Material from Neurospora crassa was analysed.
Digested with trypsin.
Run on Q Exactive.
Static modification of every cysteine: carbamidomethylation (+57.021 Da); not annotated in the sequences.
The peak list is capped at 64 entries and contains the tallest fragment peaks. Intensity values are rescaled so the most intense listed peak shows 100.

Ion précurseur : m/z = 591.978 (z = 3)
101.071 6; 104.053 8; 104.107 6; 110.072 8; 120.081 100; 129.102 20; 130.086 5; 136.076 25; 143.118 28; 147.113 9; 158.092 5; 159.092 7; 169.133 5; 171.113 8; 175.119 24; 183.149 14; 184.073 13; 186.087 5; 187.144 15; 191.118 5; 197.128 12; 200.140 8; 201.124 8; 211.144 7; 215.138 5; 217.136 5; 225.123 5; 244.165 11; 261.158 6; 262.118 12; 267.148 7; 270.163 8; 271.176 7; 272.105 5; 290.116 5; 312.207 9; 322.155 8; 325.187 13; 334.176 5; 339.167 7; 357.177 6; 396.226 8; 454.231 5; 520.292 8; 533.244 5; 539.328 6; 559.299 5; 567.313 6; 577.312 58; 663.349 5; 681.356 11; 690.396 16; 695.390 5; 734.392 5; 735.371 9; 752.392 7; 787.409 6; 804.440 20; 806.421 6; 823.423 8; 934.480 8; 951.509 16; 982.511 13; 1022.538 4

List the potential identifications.
- QLDPINAAFNIGTMIR (firm)

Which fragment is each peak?
101.07	a1
104.05	M immonium
120.08	F immonium
143.12	int IG-28
158.09	y1-17
171.11	int IG
175.12	y1
183.15	int PI-28
186.09	int NA
211.14	int PI
225.12	b2-17
262.12	int FN
271.18	y2-17
272.11	int GTM-18
290.12	int GTM
325.19	int PIN
339.17	b3-18
357.18	b3
396.23	int PINA
454.23	b4
520.29	y4
559.30	y5-18
567.31	b5
577.31	y5
663.35	b6-18
681.36	b6
690.40	y6
735.37	b7-17
752.39	b7
787.41	y7-17
804.44	y7
823.42	b8
934.48	y8-17
951.51	y8
1022.54	y9

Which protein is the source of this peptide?
2-methylcitrate dehydratase (NCU00680, Q7SHX3), residues 150 to 165.

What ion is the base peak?
For m/z 120.081, the assignment is F immonium: the immonium ion of phenylalanine.

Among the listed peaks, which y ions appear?
y1, y4, y5, y6, y7, y8 and y9.

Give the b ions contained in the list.
b3, b4, b5, b6, b7 and b8.